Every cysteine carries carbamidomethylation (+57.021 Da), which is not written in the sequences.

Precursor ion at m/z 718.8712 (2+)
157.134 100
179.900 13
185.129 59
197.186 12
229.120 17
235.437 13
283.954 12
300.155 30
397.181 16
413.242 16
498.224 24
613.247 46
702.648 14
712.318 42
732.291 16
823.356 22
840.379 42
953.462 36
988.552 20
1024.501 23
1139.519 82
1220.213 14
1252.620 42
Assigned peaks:
a2 157.134
b2 185.129
int(LD) 229.120
int(LDA) 300.155
y3 397.181
b4 413.242
y4 498.224
y5 613.247
y6 712.318
y7-NH3 823.356
y7 840.379
y8 953.462
y9 1024.501
y10 1139.519
y11 1252.620
Peptide: AILDALQVDTSM[Dioxidation]K
Match probability: 90%
Next best: -
PTMs: dioxidation on M12
Molecular formula: C60H105N15O23S
Calculated mass: 1435.7228 Da
Error: +3.5 ppm
Matched intensity: 84%
Neutral mass: 1435.728 Da
Stretches of unproven order: A1-I2, S11-K13

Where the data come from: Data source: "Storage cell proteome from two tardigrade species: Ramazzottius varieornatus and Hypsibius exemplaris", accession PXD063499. The study covers Ramazzottius varieornatus and Hypsibius exemplaris. Cleavage enzyme: trypsin. Instrument: Orbitrap Exploris 480, HCD.